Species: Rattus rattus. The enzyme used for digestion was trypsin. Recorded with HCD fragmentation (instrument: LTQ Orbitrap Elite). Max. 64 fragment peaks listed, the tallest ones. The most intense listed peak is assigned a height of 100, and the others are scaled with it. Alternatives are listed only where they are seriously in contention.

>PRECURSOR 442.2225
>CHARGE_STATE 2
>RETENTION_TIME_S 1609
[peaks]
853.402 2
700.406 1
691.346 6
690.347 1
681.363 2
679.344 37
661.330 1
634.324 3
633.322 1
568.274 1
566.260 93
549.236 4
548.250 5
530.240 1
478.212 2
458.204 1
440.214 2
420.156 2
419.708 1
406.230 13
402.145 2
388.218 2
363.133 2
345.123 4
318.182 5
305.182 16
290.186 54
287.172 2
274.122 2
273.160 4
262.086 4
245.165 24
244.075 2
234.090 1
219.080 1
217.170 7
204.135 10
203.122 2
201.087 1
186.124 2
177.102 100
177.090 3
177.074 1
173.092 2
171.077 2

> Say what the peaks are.
204.135 y2; 305.182 y3; 406.230 y4; 566.260 y5; 679.344 y6; 318.182 b2; 478.212 b3; 186.124 y2-H2O; 287.172 y3-H2O; 388.218 y4-H2O; 548.250 y5-H2O; 549.236 y5-NH3; 661.330 y6-H2O; 177.102 a1; 290.186 a2; 234.090 internal C[Carbamidomethyl]T-CO; 244.075 internal C[Carbamidomethyl]T-H2O; 262.086 internal C[Carbamidomethyl]T; 274.122 internal IC[Carbamidomethyl]; 345.123 internal C[Carbamidomethyl]TT-H2O; 363.133 internal C[Carbamidomethyl]TT; 420.156 internal C[Carbamidomethyl]TTG

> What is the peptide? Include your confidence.
[Carbamidomethyl]-FIC[Carbamidomethyl]TTGK
Est. probability: 0.85